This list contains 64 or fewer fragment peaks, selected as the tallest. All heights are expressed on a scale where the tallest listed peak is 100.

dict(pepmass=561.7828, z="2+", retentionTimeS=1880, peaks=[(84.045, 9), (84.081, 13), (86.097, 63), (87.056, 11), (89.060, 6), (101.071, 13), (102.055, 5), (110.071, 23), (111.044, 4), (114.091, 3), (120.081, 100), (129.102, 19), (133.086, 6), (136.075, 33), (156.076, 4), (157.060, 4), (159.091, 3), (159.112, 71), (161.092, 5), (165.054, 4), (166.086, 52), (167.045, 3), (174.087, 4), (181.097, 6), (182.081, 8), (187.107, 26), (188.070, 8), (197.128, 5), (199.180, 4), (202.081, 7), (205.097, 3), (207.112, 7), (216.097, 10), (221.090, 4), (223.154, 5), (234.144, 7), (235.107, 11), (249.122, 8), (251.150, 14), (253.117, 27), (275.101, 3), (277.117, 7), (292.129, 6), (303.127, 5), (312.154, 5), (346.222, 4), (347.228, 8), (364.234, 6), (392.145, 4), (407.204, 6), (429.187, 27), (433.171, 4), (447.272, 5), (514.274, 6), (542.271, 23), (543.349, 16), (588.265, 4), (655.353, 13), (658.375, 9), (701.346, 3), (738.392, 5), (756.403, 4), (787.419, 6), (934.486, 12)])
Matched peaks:
166.086: y1 +F
253.117: y2 +S
292.129: b2 +YQ
429.187: b3 +H
542.271: b4 +L
655.353: b5 +I
756.403: b6 +T
235.107: y2-18
275.101: b2-17
738.392: b6-18
514.274: a4
174.087: NS-28 internal
202.081: NS internal
216.097: TN internal
223.154: HL-28 internal
251.150: HL internal
303.127: TNS internal
364.234: HLI internal
84.045: immonium Q-17
86.097: immonium L/I
87.056: immonium N
101.071: immonium Q
110.071: immonium H
120.081: immonium F
136.075: immonium Y
Peptide matches: {"YQHLITNSF": "99%"}
Mods: none
Chemical formula: C52H75N13O15
Calculated mass: 1121.5506 Da
Mass error: +0.4 ppm
Explained intensity: 59%
Protein's organism: Homo sapiens

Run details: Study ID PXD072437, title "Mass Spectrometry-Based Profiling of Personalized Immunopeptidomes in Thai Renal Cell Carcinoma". Material from Homo sapiens was analysed. Sample conditions: material: kidney tumour tissue; clinical group: renal cell carcinoma; extract: HLA class I immunopeptides (W6/32 immunoprecipitation); fraction: 3. The peptides were measured without protease digestion. Instrument of acquisition: Q Exactive HF.